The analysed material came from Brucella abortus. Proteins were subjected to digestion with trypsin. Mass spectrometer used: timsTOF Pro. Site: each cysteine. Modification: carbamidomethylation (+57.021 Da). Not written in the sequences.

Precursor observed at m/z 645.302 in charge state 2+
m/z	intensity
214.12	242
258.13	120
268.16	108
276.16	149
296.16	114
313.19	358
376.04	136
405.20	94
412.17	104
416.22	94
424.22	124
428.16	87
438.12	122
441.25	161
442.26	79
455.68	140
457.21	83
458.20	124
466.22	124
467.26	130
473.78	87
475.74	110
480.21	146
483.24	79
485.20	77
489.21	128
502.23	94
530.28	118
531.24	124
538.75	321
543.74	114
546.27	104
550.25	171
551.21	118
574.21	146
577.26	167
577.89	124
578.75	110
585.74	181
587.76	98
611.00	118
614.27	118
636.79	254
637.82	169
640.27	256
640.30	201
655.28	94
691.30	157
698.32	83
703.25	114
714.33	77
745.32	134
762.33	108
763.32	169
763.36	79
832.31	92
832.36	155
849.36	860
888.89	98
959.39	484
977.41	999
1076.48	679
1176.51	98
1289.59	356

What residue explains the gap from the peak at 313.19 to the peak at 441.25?
Observed difference: 128.06. Matching residue: glutamine (Q). Residue mass: 128.06.

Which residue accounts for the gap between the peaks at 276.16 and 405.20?
Taking the difference yields 129.04, in agreement with glutamate (E), residue mass 129.04.

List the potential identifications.
1. VNVQSADGNEEK 99%

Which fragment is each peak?
y9: 977.41
y8: 849.36
y10: 1076.48
y9-H2O: 959.39
b3: 313.19
y10++: 538.75
precursor-NH3++: 636.79
b2: 214.12
b4: 441.25
y6: 691.30
y2: 276.16
y9-H2O++: 480.21
y9++: 489.21
b4-NH3: 424.22
b3-NH3: 296.16
y7: 762.33
y3: 405.20

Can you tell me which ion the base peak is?
The peak at m/z 977.41 is assigned to y9, which represents the last 9 residues (QSADGNEEK), charge 1+.